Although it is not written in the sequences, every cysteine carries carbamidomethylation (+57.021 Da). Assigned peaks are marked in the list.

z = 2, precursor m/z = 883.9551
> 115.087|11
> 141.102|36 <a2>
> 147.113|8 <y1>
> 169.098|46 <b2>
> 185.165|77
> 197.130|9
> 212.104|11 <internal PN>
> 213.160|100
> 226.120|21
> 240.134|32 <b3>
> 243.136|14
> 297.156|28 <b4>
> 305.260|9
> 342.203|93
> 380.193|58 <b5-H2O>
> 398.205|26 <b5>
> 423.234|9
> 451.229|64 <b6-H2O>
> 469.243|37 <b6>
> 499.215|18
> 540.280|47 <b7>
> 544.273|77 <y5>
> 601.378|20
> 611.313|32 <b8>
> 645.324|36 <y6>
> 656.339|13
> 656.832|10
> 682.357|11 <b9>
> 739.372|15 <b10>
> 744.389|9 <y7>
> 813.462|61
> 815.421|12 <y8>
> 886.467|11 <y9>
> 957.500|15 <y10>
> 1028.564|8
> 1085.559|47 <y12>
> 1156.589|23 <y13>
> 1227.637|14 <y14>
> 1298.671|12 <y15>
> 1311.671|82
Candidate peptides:
* (+26)-AAAGTAAAAGAAAAVTPNGEK (prob. 90%)
Modified residues: an acetaldehyde adduct on the N-terminus | Monoisotopic mass: 1765.8959 Da | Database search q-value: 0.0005 | Protein: Hypothetical membrane associated protein (H16_A2637, Q0K8F2) | Organism: Cupriavidus necator | Precursor neutral mass: 1765.896 Da | Residues the ladder does not order: A1-A2, P17-E20

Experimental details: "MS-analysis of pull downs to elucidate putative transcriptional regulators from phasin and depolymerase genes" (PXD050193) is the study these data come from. Organism(s): Cupriavidus necator H16. The sample: strain: Re2058/pCB113 (derived from H16); material: promoter pull-down eluate from crude protein extract; medium: mineral salts medium with canola oil and urea; treatment: promoter DNA pull-down. The digesting enzyme was trypsin. Data were collected on Q Exactive HF. The software merged each recognised isotope cluster into one peak at charge 1.